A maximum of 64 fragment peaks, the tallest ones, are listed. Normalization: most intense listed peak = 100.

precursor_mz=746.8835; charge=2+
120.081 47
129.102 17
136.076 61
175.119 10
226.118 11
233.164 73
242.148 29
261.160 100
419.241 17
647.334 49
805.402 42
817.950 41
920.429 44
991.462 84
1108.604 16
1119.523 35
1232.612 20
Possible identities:
#1 LFLQADGTPMPFR	0.99
Chemical formula: C69H105N17O18S
Precursor mass error: -1.3 ppm
Explained intensity: 79%
From protein: Glutathione hydrolase proenzyme (PP_3535, Q88H30)
Position in protein: 123-135
Protein's organism: Pseudomonas putida
Residues whose order the peaks leave open: L1-F2, G7-T8, P9-M10, P11-F12
Assignments: 175.119 (y1), 419.241 (y3), 647.334 (y5), 805.402 (y7), 920.429 (y8), 991.462 (y9), 1119.523 (y10), 1232.612 (y11), 261.160 (b2), 233.164 (a2), 242.148 (internal LQ), 120.081 (Imm-F)

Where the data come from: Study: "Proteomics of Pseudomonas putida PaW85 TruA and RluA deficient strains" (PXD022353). The origin of the sample is Pseudomonas putida KT2440. Recorded for this sample: strain: PaW85 (KT2440 isogenic); material: whole cells; genotype: truA deletion; medium: M9 glucose + casamino acids; time: mid-log phase. Protease: trypsin. Analysis was carried out on LTQ Orbitrap XL.